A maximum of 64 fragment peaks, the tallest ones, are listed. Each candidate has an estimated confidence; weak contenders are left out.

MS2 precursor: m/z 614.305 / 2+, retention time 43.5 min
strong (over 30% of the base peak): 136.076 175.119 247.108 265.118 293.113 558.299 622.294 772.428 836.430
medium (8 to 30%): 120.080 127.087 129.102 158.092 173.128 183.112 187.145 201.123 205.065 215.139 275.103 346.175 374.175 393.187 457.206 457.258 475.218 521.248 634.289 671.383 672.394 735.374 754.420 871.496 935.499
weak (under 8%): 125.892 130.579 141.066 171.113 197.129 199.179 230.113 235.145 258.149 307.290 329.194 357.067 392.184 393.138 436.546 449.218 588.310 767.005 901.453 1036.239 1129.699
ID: EYVTLTQAM[Oxidation]R (prob. 0.99)
PTMs: oxidation on M9
Molecular formula: C52H86N14O18S
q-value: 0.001
Protein match: Uncharacterized protein (PTSG_09777, F2UP12)
Organism: Salpingoeca rosetta
Measured neutral mass: 1226.595 Da
Order not shown by the fragments: E1-Y2, A8-M9
Marked peaks: 136.08 is Y immonium | 158.09 is y1-NH3 | 173.13 is internal VT-CO | 175.12 is y1 | 183.11 is internal VT-H2O | 187.15 is internal TL-CO | 197.13 is internal TL-H2O | 201.12 is internal VT | 215.14 is internal TL | 230.11 is internal TQ | 265.12 is a2 | 275.10 is b2-H2O | 293.11 is b2 | 329.19 is y3-CH4SO | 374.18 is b3-H2O | 392.18 is b3 | 393.19 is y3 | 475.22 is b4-H2O | 521.25 is y4 | 558.30 is y5-CH4SO | 588.31 is b5-H2O | 622.29 is y5 | 671.38 is y6-CH4SO | 735.37 is y6 | 772.43 is y7-CH4SO | 836.43 is y7 | 871.50 is y8-CH4SO | 935.50 is y8

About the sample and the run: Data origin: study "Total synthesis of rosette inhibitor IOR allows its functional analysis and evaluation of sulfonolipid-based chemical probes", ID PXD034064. Proteins were digested with trypsin.